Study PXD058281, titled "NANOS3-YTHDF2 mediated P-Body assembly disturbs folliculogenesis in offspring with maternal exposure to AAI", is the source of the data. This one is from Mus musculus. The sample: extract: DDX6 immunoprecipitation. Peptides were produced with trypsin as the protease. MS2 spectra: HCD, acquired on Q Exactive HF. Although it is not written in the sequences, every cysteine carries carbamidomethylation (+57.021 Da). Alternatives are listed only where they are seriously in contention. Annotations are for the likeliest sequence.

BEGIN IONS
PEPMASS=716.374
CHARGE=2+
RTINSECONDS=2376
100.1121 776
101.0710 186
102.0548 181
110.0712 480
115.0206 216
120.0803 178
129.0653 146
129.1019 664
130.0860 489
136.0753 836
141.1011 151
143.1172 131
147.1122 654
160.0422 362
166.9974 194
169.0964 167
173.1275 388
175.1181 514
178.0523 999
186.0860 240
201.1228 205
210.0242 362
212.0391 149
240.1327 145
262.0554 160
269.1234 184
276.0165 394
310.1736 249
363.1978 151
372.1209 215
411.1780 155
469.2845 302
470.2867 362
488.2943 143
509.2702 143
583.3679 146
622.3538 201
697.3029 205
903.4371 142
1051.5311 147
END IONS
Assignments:
ion	m/z
y1 +K	147.1122
y2 +Y	310.1736
y5 +GAA	509.2702
y6 +L	622.3538
b2 +AG	129.0653
b3 +G	186.0860
b7	697.3029
b11	1051.5311
y1-18	129.1019
y1-17	130.0860
b4-18	269.1234
a2	101.0710
internal LCH	411.1780
imm. H	110.0712
imm. Y	136.0753
Proposed peptide: AGGTLCHILGAAYK (confidence 99%)
Modified residues: only the fixed ones
Elemental formula: C63H102N18O18S
Explained intensity: 41%
Backbone bonds with an ion: 8 of 13
Protein's organism: Mus musculus
Observed mass: 1430.733 Da